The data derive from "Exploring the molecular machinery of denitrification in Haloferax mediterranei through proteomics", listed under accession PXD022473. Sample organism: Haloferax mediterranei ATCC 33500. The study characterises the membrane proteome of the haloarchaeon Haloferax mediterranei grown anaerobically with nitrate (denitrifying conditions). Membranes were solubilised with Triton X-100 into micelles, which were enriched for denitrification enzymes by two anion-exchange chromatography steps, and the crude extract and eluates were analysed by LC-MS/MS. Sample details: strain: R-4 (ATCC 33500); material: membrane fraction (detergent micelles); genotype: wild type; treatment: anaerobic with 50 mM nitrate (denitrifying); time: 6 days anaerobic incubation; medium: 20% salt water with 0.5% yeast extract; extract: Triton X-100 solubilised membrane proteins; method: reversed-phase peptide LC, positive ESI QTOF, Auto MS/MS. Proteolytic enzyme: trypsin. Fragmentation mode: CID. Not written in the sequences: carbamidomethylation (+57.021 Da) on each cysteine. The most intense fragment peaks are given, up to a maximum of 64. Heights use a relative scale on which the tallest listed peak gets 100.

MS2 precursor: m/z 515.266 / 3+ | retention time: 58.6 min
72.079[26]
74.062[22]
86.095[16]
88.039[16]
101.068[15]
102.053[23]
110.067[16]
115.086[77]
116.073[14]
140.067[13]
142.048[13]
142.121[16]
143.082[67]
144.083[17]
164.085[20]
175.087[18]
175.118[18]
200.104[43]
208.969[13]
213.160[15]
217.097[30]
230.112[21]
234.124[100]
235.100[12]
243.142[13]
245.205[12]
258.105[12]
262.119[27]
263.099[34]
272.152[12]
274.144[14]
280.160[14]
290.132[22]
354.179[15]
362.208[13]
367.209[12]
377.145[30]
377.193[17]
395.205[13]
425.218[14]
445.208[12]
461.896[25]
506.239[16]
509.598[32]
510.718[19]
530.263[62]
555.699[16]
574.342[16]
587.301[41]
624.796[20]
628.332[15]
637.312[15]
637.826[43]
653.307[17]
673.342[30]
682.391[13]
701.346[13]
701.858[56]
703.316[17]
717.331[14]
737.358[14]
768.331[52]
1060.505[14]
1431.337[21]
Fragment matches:
m/z 175.12: y1 +R
m/z 703.32: y5
m/z 445.21: y7(2+) +SV
m/z 530.26: y9(2+) +VA
m/z 701.35: y13(2+)
m/z 143.08: b2 +AA
m/z 200.10: b3 +G
m/z 628.33: y11-H2O(2+)
m/z 354.18: b5-H2O
m/z 115.09: a2
m/z 509.60: precursor-NH3(3+)
m/z 230.11: internal GAT
m/z 395.21: internal ASVH
m/z 72.08: imm(V)
m/z 86.10: imm(L/I)
m/z 88.04: imm(D)
m/z 102.05: imm(E)
Top hit: AAGATIVASVHDFER
Estimated confidence: 0.90
Other contenders: -
Molecular formula: C67H106N20O22
Calculated mass: 1542.7791 Da
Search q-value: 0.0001
From protein: 3-dehydroquinate dehydratase (aroD, I3R2M2)
Organism: Haloferax mediterranei
Observed mass: 1542.776 Da
Residues the ladder does not order: A4-I6, V7-A8, S9-V10, H11-E14